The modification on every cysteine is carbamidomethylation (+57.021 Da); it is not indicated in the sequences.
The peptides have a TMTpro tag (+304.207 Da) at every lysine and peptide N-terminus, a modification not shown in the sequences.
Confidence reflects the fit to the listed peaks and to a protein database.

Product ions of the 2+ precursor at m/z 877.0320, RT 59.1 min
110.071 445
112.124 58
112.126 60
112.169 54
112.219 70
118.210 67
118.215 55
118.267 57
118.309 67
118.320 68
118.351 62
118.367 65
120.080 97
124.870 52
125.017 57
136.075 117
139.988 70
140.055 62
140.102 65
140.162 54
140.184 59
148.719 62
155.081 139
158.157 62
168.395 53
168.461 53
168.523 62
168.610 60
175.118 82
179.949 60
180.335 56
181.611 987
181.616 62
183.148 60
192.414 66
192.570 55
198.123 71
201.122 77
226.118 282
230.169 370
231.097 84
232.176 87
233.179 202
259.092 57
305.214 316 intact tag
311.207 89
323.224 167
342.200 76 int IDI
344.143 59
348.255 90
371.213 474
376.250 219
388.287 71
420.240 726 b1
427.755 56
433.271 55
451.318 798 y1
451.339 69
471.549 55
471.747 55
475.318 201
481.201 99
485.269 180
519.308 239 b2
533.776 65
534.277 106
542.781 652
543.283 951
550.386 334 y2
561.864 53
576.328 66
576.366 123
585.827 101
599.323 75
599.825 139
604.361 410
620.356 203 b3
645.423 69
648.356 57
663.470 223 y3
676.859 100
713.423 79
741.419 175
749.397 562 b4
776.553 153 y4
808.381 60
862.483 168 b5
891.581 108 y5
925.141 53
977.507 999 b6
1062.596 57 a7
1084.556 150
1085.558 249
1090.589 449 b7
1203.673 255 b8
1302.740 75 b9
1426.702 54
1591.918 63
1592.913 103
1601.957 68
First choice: DVTEIDILVK (high, 99%)
PTMs: only the fixed ones | Molecular formula: C67[13C]14H139N13[15N]4O24 | Monoisotopic mass: 1752.0530 Da | Precursor mass error: -2.0 ppm | Explained intensity: 35% | Bond coverage: 9 of 9 | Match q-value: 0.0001 | From protein: Glycoprotein integral membrane protein 1 (GINM1, Q9NU53) | Protein positions: 148-157 | Species: Homo sapiens | Precursor neutral mass: 1752.049 Da | Order taken from the database: none

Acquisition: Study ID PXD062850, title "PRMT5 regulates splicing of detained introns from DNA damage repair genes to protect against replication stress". The specimen is from Homo sapiens. Urea lysis, reduction and alkylation, chloroform-methanol precipitation, LysC/trypsin digestion, TMT labelling, basic pH reversed-phase fractionation (96 concatenated to 24, 12 analysed), LC-MS/MS on Orbitrap Eclipse. The sample: material: Merkel cell carcinoma cells. The sample was digested using trypsin. Instrument: Orbitrap Eclipse (fragmentation by HCD).